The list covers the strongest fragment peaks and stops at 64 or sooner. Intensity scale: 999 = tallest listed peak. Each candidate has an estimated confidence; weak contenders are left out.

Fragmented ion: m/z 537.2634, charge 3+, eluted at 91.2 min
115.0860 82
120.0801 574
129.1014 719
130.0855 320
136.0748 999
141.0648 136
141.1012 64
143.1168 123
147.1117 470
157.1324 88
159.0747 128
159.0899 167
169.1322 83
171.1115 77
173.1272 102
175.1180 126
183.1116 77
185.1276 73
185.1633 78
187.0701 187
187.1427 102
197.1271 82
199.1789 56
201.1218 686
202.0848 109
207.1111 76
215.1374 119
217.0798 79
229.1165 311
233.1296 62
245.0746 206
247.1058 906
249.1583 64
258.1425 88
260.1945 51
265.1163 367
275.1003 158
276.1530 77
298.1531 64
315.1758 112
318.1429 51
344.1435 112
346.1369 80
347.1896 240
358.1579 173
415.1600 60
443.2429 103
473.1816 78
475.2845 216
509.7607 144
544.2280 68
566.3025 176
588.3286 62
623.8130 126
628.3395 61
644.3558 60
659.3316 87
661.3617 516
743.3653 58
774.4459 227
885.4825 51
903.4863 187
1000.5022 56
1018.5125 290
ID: EYADLDEIWKAEK
Conf.: 99%
Calculated mass: 1608.7672 Da; Precursor mass error: +0.8 ppm; Share of listed intensity explained: 67%; Backbone bonds with an ion: 11 of 12; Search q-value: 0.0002; Observed mass: 1608.768 Da; Order not shown by the fragments: E1-Y2
Matched peaks: 147.1117 y1; 276.1530 y2; 347.1896 y3; 475.2845 y4; 661.3617 y5; 774.4459 y6; 903.4863 y7; 1018.5125 y8; 509.7607 y8++; 566.3025 y9++; 623.8130 y10++; 659.3316 y11++; 129.1014 y1-H2O; 130.0855 y1-NH3; 258.1425 y2-H2O; 885.4825 y7-H2O; 443.2429 y7-H2O++; 1000.5022 y8-H2O; 275.1003 b2-H2O; 346.1369 b3-H2O; 265.1163 a2; 159.0747 internal AD-CO; 187.0701 internal AD; 201.1218 internal DL-CO; 217.0798 internal DE-CO; 229.1165 internal DL; 245.0746 internal DE; 344.1435 internal DLD; 358.1579 internal LDE; 473.1816 internal DLDE; 136.0748 imm Y; 159.0899 imm W

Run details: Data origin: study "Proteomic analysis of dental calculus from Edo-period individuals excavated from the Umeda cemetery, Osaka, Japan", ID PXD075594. Palaeoproteomic analysis of dental calculus from premodern commoners buried in an urban cemetery, used to identify dietary proteins and assess the accessibility of food items. Calculus from each individual was extracted separately, and EDTA and pellet fractions were analysed by LC-MS/MS alongside bone collagen stable isotope analysis. Experimental condition: organism: Homo sapiens; material: dental calculus (archaeological). Digest: trypsin. Which instrument and fragmentation? Q Exactive Plus and HCD.